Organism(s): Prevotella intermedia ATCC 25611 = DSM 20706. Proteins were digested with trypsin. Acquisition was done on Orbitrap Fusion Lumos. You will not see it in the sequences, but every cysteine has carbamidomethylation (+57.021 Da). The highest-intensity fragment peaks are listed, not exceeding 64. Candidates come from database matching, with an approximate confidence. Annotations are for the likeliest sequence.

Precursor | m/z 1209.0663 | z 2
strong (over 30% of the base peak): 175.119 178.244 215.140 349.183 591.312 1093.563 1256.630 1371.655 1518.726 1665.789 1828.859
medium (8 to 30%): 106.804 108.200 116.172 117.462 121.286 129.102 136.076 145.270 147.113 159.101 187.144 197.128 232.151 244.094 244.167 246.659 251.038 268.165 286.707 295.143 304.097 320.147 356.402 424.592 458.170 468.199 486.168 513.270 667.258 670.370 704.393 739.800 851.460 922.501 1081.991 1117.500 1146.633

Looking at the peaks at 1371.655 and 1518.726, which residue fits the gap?
A gap of 147.071 fits phenylalanine (F), residue mass 147.068.

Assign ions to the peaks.
1256.63	y(11)
1665.79	y(14)
1518.73	y(13)
1371.66	y(12)
1093.56	y(10)
349.18	y(3)
1828.86	y(15)
591.31	y(5)
175.12	y(1)
215.14	b(2)
136.08	imm Y
922.50	y(8)
704.39	y(6)
268.17	b(3)-H2O
851.46	y(7)
197.13	b(2)-H2O
304.10	int. DGM
187.14	a(2)
295.14	int. FF
244.09	int. ADG

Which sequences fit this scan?
LTADGMYFFDYGNAFLLESSR
Estimated confidence: 0.90